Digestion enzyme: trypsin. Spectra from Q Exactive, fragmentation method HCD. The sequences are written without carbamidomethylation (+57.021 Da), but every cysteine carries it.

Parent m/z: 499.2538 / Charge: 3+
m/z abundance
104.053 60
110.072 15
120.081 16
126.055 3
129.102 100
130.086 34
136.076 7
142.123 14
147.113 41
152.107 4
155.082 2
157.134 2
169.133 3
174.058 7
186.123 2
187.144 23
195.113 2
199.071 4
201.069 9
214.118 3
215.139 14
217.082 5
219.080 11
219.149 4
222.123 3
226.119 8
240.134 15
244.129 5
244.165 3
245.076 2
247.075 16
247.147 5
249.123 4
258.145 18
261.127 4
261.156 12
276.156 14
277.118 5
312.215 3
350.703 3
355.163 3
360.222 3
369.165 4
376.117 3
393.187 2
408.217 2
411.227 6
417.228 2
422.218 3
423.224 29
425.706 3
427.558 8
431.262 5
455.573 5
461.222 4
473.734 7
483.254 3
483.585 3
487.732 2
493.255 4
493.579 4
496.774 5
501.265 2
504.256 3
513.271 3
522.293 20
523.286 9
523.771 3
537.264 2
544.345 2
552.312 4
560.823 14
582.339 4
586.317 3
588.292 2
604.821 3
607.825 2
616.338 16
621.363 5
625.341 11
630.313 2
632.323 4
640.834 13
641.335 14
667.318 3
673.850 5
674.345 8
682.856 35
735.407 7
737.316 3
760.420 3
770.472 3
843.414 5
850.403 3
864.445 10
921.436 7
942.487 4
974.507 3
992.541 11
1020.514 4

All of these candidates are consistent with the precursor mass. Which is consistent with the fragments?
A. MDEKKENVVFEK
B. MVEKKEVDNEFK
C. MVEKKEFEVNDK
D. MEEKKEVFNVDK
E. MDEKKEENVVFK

A = MDEKKENVVFEK.

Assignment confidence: very high, 99%
Explained peaks: 104.053 is Imm-M; 120.081 is Imm-F; 129.102 is y1-H2O; 130.086 is y1-NH3; 147.113 is y1; 186.123 is internal NV-CO; 214.118 is internal NV; 217.082 is internal DE-CO; 219.080 is a2; 245.076 is internal DE; 247.075 is b2; 249.123 is internal FE-CO; 258.145 is y2-H2O; 276.156 is y2; 277.118 is internal FE; 376.117 is b3; 417.228 is y10+++; 423.224 is y3; 455.573 is y11+++; 487.732 is b8++; 493.255 is prec-H2O+++; 493.579 is prec-NH3+++; 496.774 is y8++; 501.265 is internal DEKK; 522.293 is y4; 537.264 is b9++; 552.312 is y9-NH3++; 560.823 is y9++; 616.338 is y10-H2O++; 621.363 is y5; 625.341 is y10++; 673.850 is y11-H2O++; 674.345 is y11-NH3++; 682.856 is y11++; 735.407 is y6; 864.445 is y7; 992.541 is y8